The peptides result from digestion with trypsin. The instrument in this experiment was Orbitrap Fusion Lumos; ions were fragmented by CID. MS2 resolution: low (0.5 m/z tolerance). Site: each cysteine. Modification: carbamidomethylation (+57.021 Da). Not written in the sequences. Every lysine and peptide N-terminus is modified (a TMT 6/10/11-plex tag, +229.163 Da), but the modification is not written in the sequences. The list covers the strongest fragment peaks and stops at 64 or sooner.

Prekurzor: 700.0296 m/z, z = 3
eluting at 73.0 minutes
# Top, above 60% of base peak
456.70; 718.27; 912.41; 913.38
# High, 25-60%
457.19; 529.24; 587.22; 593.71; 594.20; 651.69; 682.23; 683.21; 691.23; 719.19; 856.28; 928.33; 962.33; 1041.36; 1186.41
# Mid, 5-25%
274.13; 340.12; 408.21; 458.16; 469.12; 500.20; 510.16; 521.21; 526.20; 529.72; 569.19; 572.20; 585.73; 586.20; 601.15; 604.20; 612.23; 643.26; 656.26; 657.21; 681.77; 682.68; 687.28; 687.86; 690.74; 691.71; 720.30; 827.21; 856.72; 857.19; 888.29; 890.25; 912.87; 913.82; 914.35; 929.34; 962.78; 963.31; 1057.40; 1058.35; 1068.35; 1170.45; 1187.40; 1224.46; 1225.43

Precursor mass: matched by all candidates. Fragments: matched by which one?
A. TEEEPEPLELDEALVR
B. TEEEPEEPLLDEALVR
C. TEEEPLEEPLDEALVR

C (TEEEPLEEPLDEALVR). Per candidate, the matched b and y ions number 9 for A, 8 for B and 15 for C.

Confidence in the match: 99%
Matched peaks: {"912.41": "y8", "456.70": "y8^2", "718.27": "b4", "529.24": "b7^2", "593.71": "b8^2", "1186.41": "b8", "962.33": "b15^2", "928.33": "b6", "719.19": "b4 13C", "691.23": "y12^2", "1041.36": "y9", "856.28": "b13^2", "587.22": "y5", "521.21": "y9^2", "912.87": "b14^2", "1057.40": "b7", "1187.40": "b8 13C", "929.34": "b6 13C", "408.21": "y7^2 or b5^2", "585.73": "y10^2", "1170.45": "y10", "274.13": "y2", "1058.35": "b7 13C", "569.19": "y5-H2O", "458.16": "y4"}